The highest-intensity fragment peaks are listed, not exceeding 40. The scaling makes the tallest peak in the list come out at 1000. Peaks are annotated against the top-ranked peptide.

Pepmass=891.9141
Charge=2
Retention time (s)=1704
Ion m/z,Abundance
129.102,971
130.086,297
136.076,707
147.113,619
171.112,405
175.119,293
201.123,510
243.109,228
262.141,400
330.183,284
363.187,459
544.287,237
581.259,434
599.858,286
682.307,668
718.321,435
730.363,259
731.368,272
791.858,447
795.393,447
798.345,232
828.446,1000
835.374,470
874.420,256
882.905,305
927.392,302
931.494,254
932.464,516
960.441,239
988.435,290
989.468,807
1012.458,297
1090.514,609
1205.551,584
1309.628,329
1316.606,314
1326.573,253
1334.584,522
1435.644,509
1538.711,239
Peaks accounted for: y1-H2O = 129.102 | y1-NH3 = 130.086 | y1 = 147.113 | b2 = 201.123 | y2 = 262.141 | b3-H2O = 330.183 | y3 = 363.187 | y5 = 581.259 | y6 = 682.307 | y13++ = 718.321 | y14++ = 791.858 | y7 = 795.393 | y15++ = 835.374 | p-H2O++ = 882.905 | y8 = 932.464 | a9 = 960.441 | b9 = 988.435 | y9 = 989.468 | y10 = 1090.514 | y11 = 1205.551 | y12 = 1334.584 | y13 = 1435.644
Candidates:
1. LSFTEDTGHLTSMTDK (prob. 99%)
Molecular formula: C75H119N19O29S
Monoisotopic mass: 1781.8142 Da
Precursor error: -0.3 ppm
Backbone bonds with an ion: 14 of 15
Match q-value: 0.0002
Precursor neutral mass: 1781.814 Da
Residues the ladder does not order: S12-M13

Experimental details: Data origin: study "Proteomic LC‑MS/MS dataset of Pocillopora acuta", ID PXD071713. In terms of species, the sample is from Pocillopora acuta. Sample conditions: material: whole larvae (pool of 10); time: stage 4 settler. Digestion: trypsin. Instrument: Q Exactive HF; fragmentation: HCD.